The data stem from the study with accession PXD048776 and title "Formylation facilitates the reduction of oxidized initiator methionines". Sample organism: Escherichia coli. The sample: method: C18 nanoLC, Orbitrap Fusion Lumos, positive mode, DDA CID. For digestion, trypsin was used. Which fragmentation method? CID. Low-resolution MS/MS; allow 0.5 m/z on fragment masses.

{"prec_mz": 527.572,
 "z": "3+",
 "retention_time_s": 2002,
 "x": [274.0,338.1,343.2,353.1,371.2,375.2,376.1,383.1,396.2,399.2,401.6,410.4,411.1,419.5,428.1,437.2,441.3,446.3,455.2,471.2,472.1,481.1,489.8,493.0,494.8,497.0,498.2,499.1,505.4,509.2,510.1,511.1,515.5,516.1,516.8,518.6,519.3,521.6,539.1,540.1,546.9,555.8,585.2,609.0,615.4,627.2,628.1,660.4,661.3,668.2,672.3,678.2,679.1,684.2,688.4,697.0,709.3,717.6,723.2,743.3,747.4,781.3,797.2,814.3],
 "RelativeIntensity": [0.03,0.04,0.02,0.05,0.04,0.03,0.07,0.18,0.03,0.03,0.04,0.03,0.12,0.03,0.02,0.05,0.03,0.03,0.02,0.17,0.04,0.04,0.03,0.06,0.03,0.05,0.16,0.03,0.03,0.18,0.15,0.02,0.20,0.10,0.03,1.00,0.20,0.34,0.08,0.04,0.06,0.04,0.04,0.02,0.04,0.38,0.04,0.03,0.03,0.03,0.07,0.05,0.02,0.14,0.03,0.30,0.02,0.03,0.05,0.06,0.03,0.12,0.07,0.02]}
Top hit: STM[Dioxidation]DHYAASNPLNK [90%]
PTMs: dioxidation on M3
Molecular formula: C65H101N19O25S
Calculated mass: 1579.6937 Da
Explained intensity: 19%
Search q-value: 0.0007
From protein: Cytochrome bd-I ubiquinol oxidase subunit 2 (cydB, P0ABK4)
Organism: Escherichia coli
Fragment assignments: prec-H2O^3+ at 521.6, y12^2+ at 697.0, y4 at 471.2, y6 at 672.3, y7 at 743.3, y5 at 585.2, y4 M+1 at 472.1, y8 at 814.3